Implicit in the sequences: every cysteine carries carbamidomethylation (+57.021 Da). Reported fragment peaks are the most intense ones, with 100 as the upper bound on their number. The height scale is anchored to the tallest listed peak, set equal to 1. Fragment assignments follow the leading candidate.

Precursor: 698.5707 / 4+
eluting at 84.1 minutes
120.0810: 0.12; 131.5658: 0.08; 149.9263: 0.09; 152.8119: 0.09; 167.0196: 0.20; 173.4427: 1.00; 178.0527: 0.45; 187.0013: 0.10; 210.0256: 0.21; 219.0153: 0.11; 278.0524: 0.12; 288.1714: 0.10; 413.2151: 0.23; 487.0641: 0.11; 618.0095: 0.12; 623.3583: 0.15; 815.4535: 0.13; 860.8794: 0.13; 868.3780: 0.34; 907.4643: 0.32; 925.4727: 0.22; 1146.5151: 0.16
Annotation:
413.22: y3 +HEK
1146.52: y10
868.38: y15^2+
623.36: b6
925.47: b9 +SQS
907.46: b9-18
120.08: imm(F)
ID: ASTLHLSQSMPANCFNSSMNSIHEK, toss-up, 60%
Precursor neutral mass: 2790.254 Da

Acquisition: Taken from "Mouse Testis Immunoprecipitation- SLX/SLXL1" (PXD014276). The sample under study is from Mus musculus. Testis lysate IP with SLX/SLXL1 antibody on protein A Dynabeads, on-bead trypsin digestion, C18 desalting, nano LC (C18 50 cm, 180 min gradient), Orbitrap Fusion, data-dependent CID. Sample conditions: material: testis lysate; treatment: SLX/SLXL1 antibody immunoprecipitation. The peptides result from digestion with trypsin. The spectra were recorded with HCD fragmentation.